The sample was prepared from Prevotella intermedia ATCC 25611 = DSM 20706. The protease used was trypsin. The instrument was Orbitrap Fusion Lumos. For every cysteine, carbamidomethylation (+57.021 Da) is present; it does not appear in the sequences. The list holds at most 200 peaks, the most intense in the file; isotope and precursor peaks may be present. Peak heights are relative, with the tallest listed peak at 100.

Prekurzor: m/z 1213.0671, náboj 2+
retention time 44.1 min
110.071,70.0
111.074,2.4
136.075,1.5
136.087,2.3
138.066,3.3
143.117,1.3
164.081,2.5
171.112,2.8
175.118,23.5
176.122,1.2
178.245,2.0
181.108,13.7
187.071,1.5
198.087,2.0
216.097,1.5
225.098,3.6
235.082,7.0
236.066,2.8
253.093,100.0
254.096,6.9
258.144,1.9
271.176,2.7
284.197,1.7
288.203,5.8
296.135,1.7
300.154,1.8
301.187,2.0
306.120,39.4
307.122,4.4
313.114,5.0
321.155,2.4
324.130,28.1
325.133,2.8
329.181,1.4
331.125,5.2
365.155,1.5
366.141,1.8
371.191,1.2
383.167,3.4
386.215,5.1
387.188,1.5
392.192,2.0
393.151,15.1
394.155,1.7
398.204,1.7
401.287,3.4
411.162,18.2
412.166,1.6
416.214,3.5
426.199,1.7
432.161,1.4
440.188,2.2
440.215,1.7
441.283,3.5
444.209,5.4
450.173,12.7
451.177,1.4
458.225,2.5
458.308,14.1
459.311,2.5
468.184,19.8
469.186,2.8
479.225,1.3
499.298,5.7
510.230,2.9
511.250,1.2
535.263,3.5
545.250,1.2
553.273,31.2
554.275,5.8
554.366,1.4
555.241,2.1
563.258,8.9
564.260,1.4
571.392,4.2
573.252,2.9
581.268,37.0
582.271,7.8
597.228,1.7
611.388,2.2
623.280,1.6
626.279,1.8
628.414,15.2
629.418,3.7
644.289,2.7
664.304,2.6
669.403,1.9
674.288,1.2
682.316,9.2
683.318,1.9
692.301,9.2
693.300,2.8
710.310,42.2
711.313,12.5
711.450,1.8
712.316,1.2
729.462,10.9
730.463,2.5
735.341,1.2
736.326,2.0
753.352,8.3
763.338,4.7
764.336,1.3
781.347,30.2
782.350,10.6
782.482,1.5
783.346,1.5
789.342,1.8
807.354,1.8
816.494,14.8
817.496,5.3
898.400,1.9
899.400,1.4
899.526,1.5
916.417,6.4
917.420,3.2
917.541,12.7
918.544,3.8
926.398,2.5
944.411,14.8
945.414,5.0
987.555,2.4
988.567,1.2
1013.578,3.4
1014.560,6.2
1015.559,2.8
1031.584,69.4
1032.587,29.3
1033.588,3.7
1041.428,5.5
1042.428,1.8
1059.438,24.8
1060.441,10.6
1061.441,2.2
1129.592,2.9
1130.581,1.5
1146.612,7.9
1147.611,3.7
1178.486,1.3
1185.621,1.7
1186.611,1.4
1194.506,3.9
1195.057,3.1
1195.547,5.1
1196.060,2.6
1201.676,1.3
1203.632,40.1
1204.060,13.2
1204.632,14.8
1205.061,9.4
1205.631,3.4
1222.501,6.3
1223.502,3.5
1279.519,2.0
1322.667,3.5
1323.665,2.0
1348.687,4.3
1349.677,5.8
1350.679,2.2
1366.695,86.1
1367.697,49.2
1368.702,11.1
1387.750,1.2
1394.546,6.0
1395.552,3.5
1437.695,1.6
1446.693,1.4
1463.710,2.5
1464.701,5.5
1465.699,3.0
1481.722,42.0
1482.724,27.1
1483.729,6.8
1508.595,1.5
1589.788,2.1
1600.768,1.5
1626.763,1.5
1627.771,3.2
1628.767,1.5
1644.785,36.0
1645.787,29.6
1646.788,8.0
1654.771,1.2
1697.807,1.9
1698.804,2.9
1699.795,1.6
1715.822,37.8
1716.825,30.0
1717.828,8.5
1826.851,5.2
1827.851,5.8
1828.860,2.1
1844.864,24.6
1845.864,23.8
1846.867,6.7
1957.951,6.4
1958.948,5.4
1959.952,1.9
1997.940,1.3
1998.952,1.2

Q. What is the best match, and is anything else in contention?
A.
#1 HDASGLEAYDYGDNTSTGLGLLR, 99%

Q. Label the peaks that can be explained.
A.
- 110.071: H immonium
- 111.074: H immonium 13C
- 136.075: Y immonium
- 143.117: int GL-CO
- 171.112: int GL
- 175.118: y1
- 176.122: y1 13C
- 187.071: int DA
- 198.087: int NT-H2O
- 216.097: int NT
- 225.098: a2
- 235.082: b2-H2O
- 253.093: b2
- 254.096: b2 13C
- 258.144: int SGL
- 271.176: y2-NH3
- 284.197: int LGL
- 288.203: y2
- 296.135: a3
- 300.154: int GLE
- 306.120: b3-H2O
- 307.122: b3-H2O 13C
- 313.114: int DNT-H2O
- 324.130: b3
- 325.133: b3 13C
- 329.181: int ASGL
- 331.125: int DNT
- 371.191: int GLEA
- 383.167: a4
- 387.188: int SGLE
- 393.151: b4-H2O
- 394.155: b4-H2O 13C
- 401.287: y3
- 411.162: b4
- 412.166: b4 13C
- 440.188: a5
- 441.283: y4-NH3
- 450.173: b5-H2O
- 451.177: b5-H2O 13C
- 458.308: y4
- 459.311: y4 13C
- 468.184: b5
- 469.186: b5 13C
- 553.273: a6
- 554.275: a6 13C
- 554.366: y5-NH3
- 563.258: b6-H2O
- 564.260: b6-H2O 13C
- 571.392: y5
- 581.268: b6
- 582.271: b6 13C
- 611.388: y6-NH3
- 628.414: y6
- 629.418: y6 13C
- 682.316: a7
- 683.318: a7 13C
- 692.301: b7-H2O
- 693.300: b7-H2O 13C
- 710.310: b7
- 711.313: b7 13C
- 711.450: y7-H2O
- 712.316: b7 13C2
- 729.462: y7
- 730.463: y7 13C
- 753.352: a8
- 763.338: b8-H2O
- 764.336: b8-H2O 13C
- 781.347: b8
- 782.350: b8 13C
- 783.346: b8 13C2
- 816.494: y8
- 817.496: y8 13C
- 899.526: y9-H2O
- 916.417: a9
- 917.420: a9 13C
- 917.541: y9
- 918.544: y9 13C
- 926.398: b9-H2O
- 944.411: b9
- 945.414: b9 13C
- 1013.578: y10-H2O
- 1014.560: y10-NH3
- 1015.559: y10-NH3 13C
- 1031.584: y10
- 1032.587: y10 13C
- 1033.588: y10 13C2
- 1041.428: b10-H2O
- 1042.428: b10-H2O 13C
- 1059.438: b10
- 1060.441: b10 13C
- 1061.441: b10 13C2
- 1129.592: y11-NH3
- 1146.612: y11
- 1147.611: y11 13C
- 1185.621: y12-H2O
- 1194.506: a11
- 1203.632: y12
- 1204.060: precursor-H2O^2
- 1204.632: y12 13C
- 1205.631: y12 13C2
- 1222.501: b11
- 1223.502: b11 13C
- 1279.519: b12
- 1348.687: y13-H2O
- 1349.677: y13-NH3
- 1350.679: y13-NH3 13C
- 1366.695: y13
- 1367.697: y13 13C
- 1368.702: y13 13C2
- 1394.546: b13
- 1395.552: b13 13C
- 1463.710: y14-H2O
- 1464.701: y14-NH3
- 1465.699: y14-NH3 13C
- 1481.722: y14
- 1482.724: y14 13C
- 1483.729: y14 13C2
- 1508.595: b14
- 1626.763: y15-H2O
- 1627.771: y15-NH3
- 1628.767: y15-NH3 13C
- 1644.785: y15
- 1645.787: y15 13C
- 1646.788: y15 13C2
- 1697.807: y16-H2O
- 1698.804: y16-NH3
- 1699.795: y16-NH3 13C
- 1715.822: y16
- 1716.825: y16 13C
- 1717.828: y16 13C2
- 1826.851: y17-H2O
- 1827.851: y17-H2O 13C
- 1828.860: y17-H2O 13C2
- 1844.864: y17
- 1845.864: y17 13C
- 1846.867: y17 13C2
- 1957.951: y18
- 1958.948: y18 13C
- 1959.952: y18 13C2
- 1997.940: y19-NH3
- 1998.952: y19-NH3 13C

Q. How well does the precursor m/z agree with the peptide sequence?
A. m/z (calc) = 1213.0669; error = +0.1 ppm.